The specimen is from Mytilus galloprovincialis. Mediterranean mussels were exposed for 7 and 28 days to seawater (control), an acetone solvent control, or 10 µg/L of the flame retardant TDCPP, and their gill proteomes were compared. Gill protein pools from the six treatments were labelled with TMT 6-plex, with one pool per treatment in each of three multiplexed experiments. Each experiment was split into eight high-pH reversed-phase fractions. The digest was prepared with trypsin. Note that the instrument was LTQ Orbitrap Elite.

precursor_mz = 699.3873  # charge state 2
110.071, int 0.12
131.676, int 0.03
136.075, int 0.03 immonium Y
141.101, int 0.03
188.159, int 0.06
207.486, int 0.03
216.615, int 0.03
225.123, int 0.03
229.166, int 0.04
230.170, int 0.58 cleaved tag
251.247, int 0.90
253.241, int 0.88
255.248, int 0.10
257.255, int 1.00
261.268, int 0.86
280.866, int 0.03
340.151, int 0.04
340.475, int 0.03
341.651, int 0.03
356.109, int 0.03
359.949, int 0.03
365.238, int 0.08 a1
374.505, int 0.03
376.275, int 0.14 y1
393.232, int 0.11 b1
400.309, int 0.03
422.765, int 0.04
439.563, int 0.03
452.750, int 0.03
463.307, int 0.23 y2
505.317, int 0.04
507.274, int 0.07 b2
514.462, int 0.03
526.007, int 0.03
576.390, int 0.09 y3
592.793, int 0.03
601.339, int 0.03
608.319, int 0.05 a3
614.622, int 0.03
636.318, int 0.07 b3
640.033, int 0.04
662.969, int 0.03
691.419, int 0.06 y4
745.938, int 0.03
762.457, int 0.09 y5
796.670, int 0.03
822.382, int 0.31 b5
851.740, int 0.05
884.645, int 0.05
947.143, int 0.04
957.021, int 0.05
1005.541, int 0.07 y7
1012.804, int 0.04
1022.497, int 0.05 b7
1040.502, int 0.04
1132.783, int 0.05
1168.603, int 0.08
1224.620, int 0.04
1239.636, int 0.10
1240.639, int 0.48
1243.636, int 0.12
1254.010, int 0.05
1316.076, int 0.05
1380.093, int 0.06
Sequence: [+229.1629]-YNEADLSK[+229.1629] - confident
Modifications: a TMT 6/10/11-plex tag on the N-terminus and a TMT 6/10/11-plex tag on K8
Chemical formula: C56[13C]8H102N12[15N]2O20
Mass error: -0.2 ppm
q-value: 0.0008
Precursor neutral mass: 1396.760 Da